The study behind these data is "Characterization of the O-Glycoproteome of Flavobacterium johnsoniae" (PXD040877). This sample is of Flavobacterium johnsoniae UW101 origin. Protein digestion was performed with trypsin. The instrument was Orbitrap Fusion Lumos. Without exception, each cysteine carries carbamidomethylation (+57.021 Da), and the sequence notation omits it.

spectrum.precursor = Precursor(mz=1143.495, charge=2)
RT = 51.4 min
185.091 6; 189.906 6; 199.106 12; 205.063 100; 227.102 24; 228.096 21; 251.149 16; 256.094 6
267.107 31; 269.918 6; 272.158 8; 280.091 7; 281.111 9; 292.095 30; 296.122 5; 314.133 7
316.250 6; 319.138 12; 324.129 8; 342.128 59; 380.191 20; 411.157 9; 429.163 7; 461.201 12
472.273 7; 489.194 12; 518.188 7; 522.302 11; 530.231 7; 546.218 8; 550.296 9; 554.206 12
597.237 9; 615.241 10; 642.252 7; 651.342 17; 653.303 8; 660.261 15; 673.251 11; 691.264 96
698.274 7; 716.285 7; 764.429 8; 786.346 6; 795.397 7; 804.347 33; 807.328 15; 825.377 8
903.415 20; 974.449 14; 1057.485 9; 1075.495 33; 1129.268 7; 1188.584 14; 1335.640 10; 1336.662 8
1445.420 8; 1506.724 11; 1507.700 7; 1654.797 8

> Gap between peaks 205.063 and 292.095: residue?
That is a gap of 87.032, so it matches serine (S) (residue mass 87.032).

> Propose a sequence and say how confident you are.
M[Oxidation]GSPEDFGNFITAVIHEGSFD - firm

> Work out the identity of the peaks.
185.091 [internal SP] | 199.106 [internal PE-CO] | 205.063 [b2] | 227.102 [internal PE] | 228.096 [b3-CH4SO] | 251.149 [internal IH] | 267.107 [internal HE] | 272.158 [internal TAV] | 281.111 [y2] | 292.095 [b3] | 296.122 [internal SPE-H2O] | 314.133 [internal SPE] | 319.138 [internal FGN] | 324.129 [internal HEG] | 342.128 [internal PED] | 380.191 [internal IHE] | 411.157 [internal HEGS] | 489.194 [internal PEDF] | 518.188 [b5] | 546.218 [internal PEDFG] | 554.206 [y5] | 660.261 [internal PEDFGN] | 673.251 [y6-H2O] | 691.264 [y6] | 716.285 [b7-CH4SO] | 804.347 [y7] | 903.415 [y8] | 974.449 [y9] | 1057.485 [y10-H2O] | 1075.495 [y10] | 1188.584 [y11] | 1335.640 [y12] | 1506.724 [y14]

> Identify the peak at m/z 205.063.
Assignment for m/z 205.063: b2, i.e. the first 2 residues (MG), charge 1+.

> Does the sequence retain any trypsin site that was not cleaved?
Zero.